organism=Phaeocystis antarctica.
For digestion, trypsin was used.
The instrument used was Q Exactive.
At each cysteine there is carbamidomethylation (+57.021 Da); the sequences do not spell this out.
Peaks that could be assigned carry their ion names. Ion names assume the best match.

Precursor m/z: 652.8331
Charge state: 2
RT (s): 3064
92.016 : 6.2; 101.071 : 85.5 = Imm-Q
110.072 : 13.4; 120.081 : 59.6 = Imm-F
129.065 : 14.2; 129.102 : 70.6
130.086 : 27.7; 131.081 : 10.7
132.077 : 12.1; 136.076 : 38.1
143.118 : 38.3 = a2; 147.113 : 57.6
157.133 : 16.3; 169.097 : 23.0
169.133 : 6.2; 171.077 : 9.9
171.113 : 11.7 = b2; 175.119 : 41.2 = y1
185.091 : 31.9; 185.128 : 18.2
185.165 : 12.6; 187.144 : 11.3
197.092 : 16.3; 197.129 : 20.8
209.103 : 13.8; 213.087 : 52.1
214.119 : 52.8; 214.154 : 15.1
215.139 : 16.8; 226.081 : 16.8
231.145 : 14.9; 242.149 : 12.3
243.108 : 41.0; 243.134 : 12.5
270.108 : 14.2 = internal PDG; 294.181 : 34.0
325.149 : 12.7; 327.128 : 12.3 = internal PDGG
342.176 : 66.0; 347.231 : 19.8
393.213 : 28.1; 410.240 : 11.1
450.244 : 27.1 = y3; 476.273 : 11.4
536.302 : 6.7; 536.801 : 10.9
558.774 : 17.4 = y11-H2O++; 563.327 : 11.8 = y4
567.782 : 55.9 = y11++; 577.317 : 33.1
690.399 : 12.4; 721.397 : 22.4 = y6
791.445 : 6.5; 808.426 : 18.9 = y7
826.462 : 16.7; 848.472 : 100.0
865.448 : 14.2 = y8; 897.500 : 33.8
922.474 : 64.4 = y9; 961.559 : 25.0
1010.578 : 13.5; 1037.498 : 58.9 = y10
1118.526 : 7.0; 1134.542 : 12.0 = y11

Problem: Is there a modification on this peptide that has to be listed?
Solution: The answer is no.

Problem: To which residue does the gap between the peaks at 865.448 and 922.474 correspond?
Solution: Between the peaks lies a gap of 57.026, matching glycine (G), for which the residue mass is 57.021.

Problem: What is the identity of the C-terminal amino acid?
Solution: That is arginine (R).

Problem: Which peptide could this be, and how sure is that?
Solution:
  GLPDGGSSAIFQR (prob. 0.99)

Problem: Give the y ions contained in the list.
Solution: y1, y3, y4, y6, y7, y8, y9, y10 and y11.

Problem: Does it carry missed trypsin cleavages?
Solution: No, none.

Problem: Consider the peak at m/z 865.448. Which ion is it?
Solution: m/z 865.448, ion y8, the last 8 residues (GSSAIFQR), charge 1+.